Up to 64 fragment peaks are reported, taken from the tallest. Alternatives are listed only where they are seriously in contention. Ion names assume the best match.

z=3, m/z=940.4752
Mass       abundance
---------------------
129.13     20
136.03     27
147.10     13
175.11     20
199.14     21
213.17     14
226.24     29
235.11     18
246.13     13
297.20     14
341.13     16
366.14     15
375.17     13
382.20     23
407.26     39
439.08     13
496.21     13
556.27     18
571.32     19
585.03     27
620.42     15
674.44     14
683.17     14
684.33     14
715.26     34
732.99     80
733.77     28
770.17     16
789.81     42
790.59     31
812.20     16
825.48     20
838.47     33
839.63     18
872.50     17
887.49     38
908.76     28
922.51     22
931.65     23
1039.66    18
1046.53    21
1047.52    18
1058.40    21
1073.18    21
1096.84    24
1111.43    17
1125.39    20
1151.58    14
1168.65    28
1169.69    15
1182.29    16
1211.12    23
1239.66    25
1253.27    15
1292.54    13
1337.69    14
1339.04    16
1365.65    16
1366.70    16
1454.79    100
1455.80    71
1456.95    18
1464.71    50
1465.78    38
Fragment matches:
129.13 → y1-H2O
147.10 → y1
375.17 → y3
382.20 → b7-H2O
439.08 → b8-H2O
496.21 → b9-H2O
556.27 → b18-H2O 2+
571.32 → b10
585.03 → y10 2+
620.42 → y11 2+ or y18-H2O 3+
674.44 → y20 3+
732.99 → y14 2+
789.81 → y15 2+
887.49 → y7
1039.66 → y21 2+
1096.84 → y23 2+
1111.43 → b18-H2O
1125.39 → y24 2+
1151.58 → y10-NH3
1168.65 → y10
1169.69 → y10 isotope
1182.29 → y26 2+
1211.12 → y27 2+
1239.66 → y11
1464.71 → y14
1465.78 → y14 isotope
Possible identities:
- GGGGGGGGGGGGGGGSVSLLPGAAPSPQRLDLDK: 0.90
Modified residues: none; Theoretical neutral mass: 2818.3958 Da; Bonds covered: 13 of 33; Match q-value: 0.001; From protein: Eomesodermin homolog (Eomes, O54839); Location: 27-60; Protein's organism: Mus musculus; Order not fixed by the main ion series: G15-L19, P21-A23, P25-P27, Q28-D31, L32-D33

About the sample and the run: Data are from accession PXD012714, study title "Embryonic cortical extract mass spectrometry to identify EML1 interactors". Sample: Mus musculus. Experimental condition: strain: Swiss; material: embryonic cerebral cortex lysate; time: embryonic day 13.5; extract: Strep-Tactin pull-down, on-bead tryptic digest. Protease for the digest: trypsin. Peptides were fragmented with HCD and the spectra were recorded on Orbitrap Fusion. The fragment scans are low resolution (about ±0.5 m/z).